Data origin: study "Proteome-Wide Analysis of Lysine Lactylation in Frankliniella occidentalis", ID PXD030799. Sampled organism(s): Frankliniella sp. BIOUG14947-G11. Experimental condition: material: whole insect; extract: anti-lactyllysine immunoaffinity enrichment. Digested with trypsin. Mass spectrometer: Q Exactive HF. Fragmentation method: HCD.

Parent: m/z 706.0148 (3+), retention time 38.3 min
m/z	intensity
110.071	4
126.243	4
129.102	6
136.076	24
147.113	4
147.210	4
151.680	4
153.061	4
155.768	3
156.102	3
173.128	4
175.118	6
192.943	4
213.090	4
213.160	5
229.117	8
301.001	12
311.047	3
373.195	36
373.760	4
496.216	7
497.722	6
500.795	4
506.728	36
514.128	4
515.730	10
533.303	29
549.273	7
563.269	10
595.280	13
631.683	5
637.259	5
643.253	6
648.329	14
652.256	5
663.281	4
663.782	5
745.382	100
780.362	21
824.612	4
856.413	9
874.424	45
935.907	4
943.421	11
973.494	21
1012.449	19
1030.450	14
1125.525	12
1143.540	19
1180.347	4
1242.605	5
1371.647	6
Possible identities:
1) SGDHVVGQYSLVEPDGTK[+72.0211]R	0.90
Precursor mass error: -0.3 ppm; Share of listed intensity explained: 79%; Order not shown by the fragments: S1-V5, G7-Q8, G16-K18
Annotation:
110.071  Imm-H
136.076  Imm-Y
175.118  y1
213.160  internal-LV
229.117  internal-VE
373.195  y6²⁺
496.216  b5
506.728  b10-H2O²⁺
515.730  b10²⁺
533.303  y4
563.269  b11-H2O²⁺
595.280  b6
648.329  y5
745.382  y6
780.362  b8
856.413  y7-H2O
874.424  y7
943.421  b9
973.494  y8
1012.449  b10-H2O
1030.450  b10
1125.525  b11-H2O
1143.540  b11
1242.605  b12
1371.647  b13